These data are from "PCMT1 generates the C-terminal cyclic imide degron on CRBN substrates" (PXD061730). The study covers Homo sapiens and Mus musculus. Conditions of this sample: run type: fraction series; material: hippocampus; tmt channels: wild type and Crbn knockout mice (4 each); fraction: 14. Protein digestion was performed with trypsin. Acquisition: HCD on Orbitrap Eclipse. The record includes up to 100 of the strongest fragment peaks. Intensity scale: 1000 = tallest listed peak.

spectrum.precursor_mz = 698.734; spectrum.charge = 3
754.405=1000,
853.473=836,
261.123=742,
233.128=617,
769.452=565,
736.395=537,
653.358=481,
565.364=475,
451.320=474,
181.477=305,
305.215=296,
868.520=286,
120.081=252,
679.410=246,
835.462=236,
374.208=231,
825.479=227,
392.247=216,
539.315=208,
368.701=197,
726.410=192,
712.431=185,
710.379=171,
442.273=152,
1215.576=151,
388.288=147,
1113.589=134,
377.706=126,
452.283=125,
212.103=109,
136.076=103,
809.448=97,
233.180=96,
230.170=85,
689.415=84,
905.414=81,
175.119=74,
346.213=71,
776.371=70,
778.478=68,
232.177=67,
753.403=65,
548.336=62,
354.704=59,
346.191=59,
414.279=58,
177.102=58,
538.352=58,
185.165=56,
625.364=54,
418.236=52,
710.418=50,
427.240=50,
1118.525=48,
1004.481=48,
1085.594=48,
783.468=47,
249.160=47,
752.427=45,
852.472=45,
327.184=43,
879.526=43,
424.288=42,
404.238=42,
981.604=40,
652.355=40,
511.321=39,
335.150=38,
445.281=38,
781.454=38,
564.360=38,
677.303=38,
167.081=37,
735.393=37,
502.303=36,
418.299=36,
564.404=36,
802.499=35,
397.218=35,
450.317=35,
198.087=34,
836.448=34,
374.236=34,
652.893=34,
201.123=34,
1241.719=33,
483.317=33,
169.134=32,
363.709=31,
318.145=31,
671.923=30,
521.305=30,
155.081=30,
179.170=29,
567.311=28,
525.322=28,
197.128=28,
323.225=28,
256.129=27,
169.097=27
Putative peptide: [TMTpro]-SFNTVPYIVGFNK[TMTpro] (99%)
Mods: a TMTpro tag on the N-terminus and a TMTpro tag on K13 | Molecular formula: C87[13C]14H154N18[15N]4O25 | Theoretical neutral mass: 2093.1807 Da | Matched intensity: 66% | Bond coverage: 11 of 12 | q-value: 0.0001 | Taxon: Mus musculus | Precursor neutral mass: 2093.180 Da | Order taken from the database: P6-Y7
Peak identities:
  451.320 y1
  565.364 y2
  712.431 y3
  769.452 y4
  868.520 y5
  981.604 y6
  1241.719 y8
  392.247 b1
  539.315 b2
  653.358 b3
  754.405 b4
  853.473 b5
  1113.589 b7
  548.336 y2-17
  752.427 y4-17
  521.305 b2-18
  736.395 b4-18
  835.462 b5-18
  836.448 b5-17
  511.321 a2
  625.364 a3
  726.410 a4
  825.479 a5
  1085.594 a7
  169.134 internal VP-28
  197.128 internal VP
  201.123 internal TV
  233.128 internal PY-28
  261.123 internal PY
  374.208 internal PYI
  120.081 immonium F
  136.076 immonium Y
  305.215 whole tag